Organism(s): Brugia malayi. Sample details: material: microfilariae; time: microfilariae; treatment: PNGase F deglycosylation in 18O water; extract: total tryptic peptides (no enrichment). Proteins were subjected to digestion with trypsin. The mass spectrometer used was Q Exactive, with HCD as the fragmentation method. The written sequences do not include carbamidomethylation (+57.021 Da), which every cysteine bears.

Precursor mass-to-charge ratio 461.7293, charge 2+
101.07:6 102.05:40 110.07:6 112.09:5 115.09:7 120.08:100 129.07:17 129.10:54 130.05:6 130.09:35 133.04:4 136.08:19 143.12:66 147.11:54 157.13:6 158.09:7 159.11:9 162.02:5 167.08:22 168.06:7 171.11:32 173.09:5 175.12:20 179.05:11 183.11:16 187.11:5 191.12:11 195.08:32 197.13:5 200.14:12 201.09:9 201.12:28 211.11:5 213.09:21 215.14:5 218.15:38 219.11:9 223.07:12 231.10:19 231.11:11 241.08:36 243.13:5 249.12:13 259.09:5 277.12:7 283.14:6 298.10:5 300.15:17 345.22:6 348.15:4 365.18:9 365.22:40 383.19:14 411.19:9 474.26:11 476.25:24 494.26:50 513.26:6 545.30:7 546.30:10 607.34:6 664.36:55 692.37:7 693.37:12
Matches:
* EEGLEFAK: 99%
Mods: none | Monoisotopic mass: 921.4444 Da | Precursor mass error: -0.3 ppm | Share of listed intensity explained: 68% | Protein match: small monomeric GTPase (Bma-rab-18, A0A1I9G785) | Location: 136-143 | Residues the ladder does not order: none
Annotated peaks:
101.07 6 ?
102.05 40 a1
110.07 6 ?
112.09 5 ?
115.09 7 ?
120.08 100 imm. F
129.07 17 ?
129.10 54 y1-H2O
130.05 6 ?
130.09 35 y1-NH3
133.04 4 ?
136.08 19 ?
143.12 66 int(GL-CO)
147.11 54 y1
157.13 6 ?
158.09 7 ?
159.11 9 ?
162.02 5 ?
167.08 22 ?
168.06 7 ?
171.11 32 int(GL)
173.09 5 ?
175.12 20 ?
179.05 11 ?
183.11 16 ?
187.11 5 ?
191.12 11 int(FA-CO)
195.08 32 ?
197.13 5 ?
200.14 12 y2-H2O
201.09 9 ?
201.12 28 y2-NH3
211.11 5 ?
213.09 21 ?
215.14 5 int(LE-CO)
218.15 38 y2
219.11 9 int(FA)
223.07 12 ?
231.10 19 a2
231.11 11 ?
241.08 36 b2-H2O
243.13 5 int(LE)
249.12 13 int(EF-CO)
259.09 5 b2
277.12 7 int(EF)
283.14 6 ?
298.10 5 b3-H2O
300.15 17 int(EGL)
345.22 6 ?
348.15 4 int(EFA)
365.18 9 ?
365.22 40 y3
383.19 14 ?
411.19 9 b4-H2O
474.26 11 ?
476.25 24 y4-H2O
494.26 50 y4
513.26 6 ?
545.30 7 ?
546.30 10 ?
607.34 6 y5
664.36 55 y6
692.37 7 ?
693.37 12 ?